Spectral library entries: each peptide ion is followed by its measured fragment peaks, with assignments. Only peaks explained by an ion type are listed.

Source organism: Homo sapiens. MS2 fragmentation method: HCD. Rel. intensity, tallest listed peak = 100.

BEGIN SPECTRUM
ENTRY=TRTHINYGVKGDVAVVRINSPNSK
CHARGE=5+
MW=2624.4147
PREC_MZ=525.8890
mass/charge	intensity [%]	Ion
129.102	53	y1-H2O
147.113	28	y1
234.146	17	y2
248.636	18	b4++
305.180	14	b5++
362.198	25	b6++
443.734	16	b7++
448.231	33	b12+++
472.243	34	b8++
496.261	100	b4
507.782	35	y9++
522.483	30	parent-NH3^5
522.687	31	parent-NH3^5 M+1
522.886	29	parent-NH3^5 M+2
523.087	25	parent-NH3^5 M+3
528.639	12	y15+++
557.322	51	y10++
592.840	85	y11++
642.374	33	y12++
671.844	24	b12++
673.029	46	y19+++
673.364	64	y19+++ M+1
728.397	47	y14++
END SPECTRUM
Conf.: 0.99

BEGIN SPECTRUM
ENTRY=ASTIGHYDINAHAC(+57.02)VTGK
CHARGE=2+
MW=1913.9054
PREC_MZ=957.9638
mass/charge	intensity [%]	Ion
110.072	100	imm H
129.103	14	y1-H2O
147.114	13	y1
167.094	19	int. GH-CO
195.089	34	int. GH
204.135	30	y2
242.115	91	b3-H2O
260.125	21	b3
301.131	13	int. HY
305.183	75	y3
404.252	22	y4
473.180	16	int. GHYD
539.296	49	a6
564.284	54	y5
567.291	44	b6
635.321	51	y6
640.808	30	b12++
676.327	38	b13++
702.363	16	a7
730.356	23	b7
743.352	27	y13++
756.343	35	b14++
771.865	17	y14++
772.381	43	y7
843.420	21	y8
845.384	37	b8
1070.546	21	y10
1072.510	22	b10
1143.548	45	b11
1185.573	40	y11
1280.609	17	b12
1348.637	41	y12
1542.719	20	y14
END SPECTRUM
Conf.: 0.99

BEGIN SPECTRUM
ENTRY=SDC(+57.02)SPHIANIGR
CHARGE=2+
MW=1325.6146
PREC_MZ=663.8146
mass/charge	intensity [%]	Ion
133.043	31	imm C(cam)
175.071	7	a2
175.119	13	y1
203.066	20	b2
207.124	10	int. PH-CO
220.075	5	int. C(+57.02)S-CO
223.156	5	int. HI-CO
232.140	12	y2
235.119	33	int. PH
248.070	6	int. C(+57.02)S
251.150	5	int. HI
322.151	5	int. SPH
345.225	8	y3
348.202	7	int. PHI
363.097	17	b3
390.727	44	y7++
439.253	42	y8++
459.267	17	y4
482.772	5	y9++
530.304	89	y5
562.785	15	y10++
643.388	72	y6
646.372	5	int. PHIANI
656.244	10	a6
684.240	18	b6
769.331	8	a7
780.447	39	y7
797.331	5	b7
860.480	6	y8-NH3
877.500	100	y8
964.531	22	y9
END SPECTRUM
Conf.: 0.99